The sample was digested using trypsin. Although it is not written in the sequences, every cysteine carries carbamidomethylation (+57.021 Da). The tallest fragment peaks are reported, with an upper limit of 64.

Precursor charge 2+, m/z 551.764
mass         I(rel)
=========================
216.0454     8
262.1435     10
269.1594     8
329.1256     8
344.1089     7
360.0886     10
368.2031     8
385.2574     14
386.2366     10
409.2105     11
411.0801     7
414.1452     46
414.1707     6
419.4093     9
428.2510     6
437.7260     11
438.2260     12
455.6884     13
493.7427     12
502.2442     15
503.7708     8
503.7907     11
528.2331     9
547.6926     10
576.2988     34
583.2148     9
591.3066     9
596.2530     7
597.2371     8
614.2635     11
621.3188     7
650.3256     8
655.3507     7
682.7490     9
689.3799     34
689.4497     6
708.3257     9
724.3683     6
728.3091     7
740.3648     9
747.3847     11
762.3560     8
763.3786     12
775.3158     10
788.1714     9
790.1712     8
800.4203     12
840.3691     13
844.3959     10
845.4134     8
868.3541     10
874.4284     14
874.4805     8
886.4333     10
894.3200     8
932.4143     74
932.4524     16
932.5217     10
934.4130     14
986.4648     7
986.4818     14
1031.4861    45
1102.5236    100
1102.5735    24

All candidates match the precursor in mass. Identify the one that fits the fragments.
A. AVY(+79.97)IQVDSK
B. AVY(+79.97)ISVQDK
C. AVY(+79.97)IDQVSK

Best fit: B

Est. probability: 0.99
Explained peaks: y2 = 262.1435 | y5 = 576.2988 | y6 = 689.3799 | y7 = 932.4143 | y8 = 1031.4861 | b3 = 414.1452 | b5 = 614.2635 | b5-H2O = 596.2530 | prec = 1102.5236 | int ISVQ = 428.2510